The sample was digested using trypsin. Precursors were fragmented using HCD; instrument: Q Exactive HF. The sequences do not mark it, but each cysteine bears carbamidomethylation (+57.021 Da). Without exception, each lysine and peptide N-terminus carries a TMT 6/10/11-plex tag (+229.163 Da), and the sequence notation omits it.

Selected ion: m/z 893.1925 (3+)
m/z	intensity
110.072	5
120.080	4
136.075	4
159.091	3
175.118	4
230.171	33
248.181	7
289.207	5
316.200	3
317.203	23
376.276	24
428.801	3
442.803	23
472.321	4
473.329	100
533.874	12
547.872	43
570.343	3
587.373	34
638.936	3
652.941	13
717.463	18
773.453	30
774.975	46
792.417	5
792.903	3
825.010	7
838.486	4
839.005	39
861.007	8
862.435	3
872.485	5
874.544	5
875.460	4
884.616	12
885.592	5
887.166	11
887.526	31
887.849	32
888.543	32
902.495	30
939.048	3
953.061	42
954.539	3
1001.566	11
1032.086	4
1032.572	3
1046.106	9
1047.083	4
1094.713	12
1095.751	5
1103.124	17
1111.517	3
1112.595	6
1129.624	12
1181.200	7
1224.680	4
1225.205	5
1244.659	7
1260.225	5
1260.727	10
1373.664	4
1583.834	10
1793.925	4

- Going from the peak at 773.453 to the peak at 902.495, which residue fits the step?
  The gap comes to 129.042. The residue that fits is glutamate (E), residue mass 129.043.

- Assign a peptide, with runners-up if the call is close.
  SPLKPLPLEDQVEWNPK [0.99]

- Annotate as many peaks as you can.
  376.276 -> y1 +K | 473.329 -> y2 +P | 587.373 -> y3 +N | 773.453 -> y4 +W | 902.495 -> y5 +E | 1001.566 -> y6 +V | 1129.624 -> y7 +Q | 1244.659 -> y8 +D | 1583.834 -> y11 +PLE | 792.417 -> y11++ | 317.203 -> b1 +S | 442.803 -> b4++ +PLK | 547.872 -> b6++ +PL | 652.941 -> b8++ +PL | 717.463 -> b9++ +E | 774.975 -> b10++ +D | 839.005 -> b11++ +Q | 888.543 -> b12++ +V | 953.061 -> b13++ +E | 1046.106 -> b14++ +W | 1103.124 -> b15++ +N | 570.343 -> y3-NH3 | 1112.595 -> y7-NH3 | 289.207 -> a1 | 159.091 -> immonium W | 230.171 -> tag ion